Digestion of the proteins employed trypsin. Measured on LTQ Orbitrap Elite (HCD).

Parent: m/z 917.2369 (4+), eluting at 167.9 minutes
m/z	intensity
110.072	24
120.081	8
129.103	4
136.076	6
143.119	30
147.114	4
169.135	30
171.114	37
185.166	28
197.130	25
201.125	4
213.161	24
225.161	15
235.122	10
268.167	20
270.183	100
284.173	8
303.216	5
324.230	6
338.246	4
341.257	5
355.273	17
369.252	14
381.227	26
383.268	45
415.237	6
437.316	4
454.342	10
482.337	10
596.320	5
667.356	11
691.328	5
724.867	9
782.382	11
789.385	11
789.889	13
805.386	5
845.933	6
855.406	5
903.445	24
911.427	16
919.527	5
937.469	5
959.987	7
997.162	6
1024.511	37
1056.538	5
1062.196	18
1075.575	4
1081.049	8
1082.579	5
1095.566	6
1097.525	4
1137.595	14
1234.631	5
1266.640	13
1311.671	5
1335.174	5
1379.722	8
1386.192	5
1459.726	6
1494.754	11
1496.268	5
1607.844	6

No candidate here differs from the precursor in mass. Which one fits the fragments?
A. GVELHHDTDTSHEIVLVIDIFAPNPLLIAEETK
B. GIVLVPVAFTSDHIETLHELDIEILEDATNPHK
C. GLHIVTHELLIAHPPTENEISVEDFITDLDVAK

Final answer: B, GIVLVPVAFTSDHIETLHELDIEILEDATNPHK.

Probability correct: 99%
What each peak is: 110.072 is Imm-H | 120.081 is Imm-F | 129.103 is y1-18 | 143.119 is a2 | 147.114 is y1 | 169.135 is int(VP-28) | 171.114 is b2 | 185.166 is int(IV-28) | 197.130 is int(VP) | 213.161 is int(IV) | 235.122 is int(PH) | 268.167 is int(PVA) | 270.183 is b3 | 284.173 is y2 | 355.273 is a4 | 381.227 is y3 | 383.268 is b4 | 415.237 is int(PVAF) | 454.342 is a5 | 482.337 is b5 | 596.320 is y5 | 667.356 is y6 | 782.382 is y7 | 911.427 is y8 | 937.469 is y16(2+) | 1024.511 is y9 | 1062.196 is y28(3+) | 1137.595 is y10 | 1266.640 is y11 | 1335.174 is y23(2+) | 1379.722 is y12 | 1494.754 is y13 | 1607.844 is y14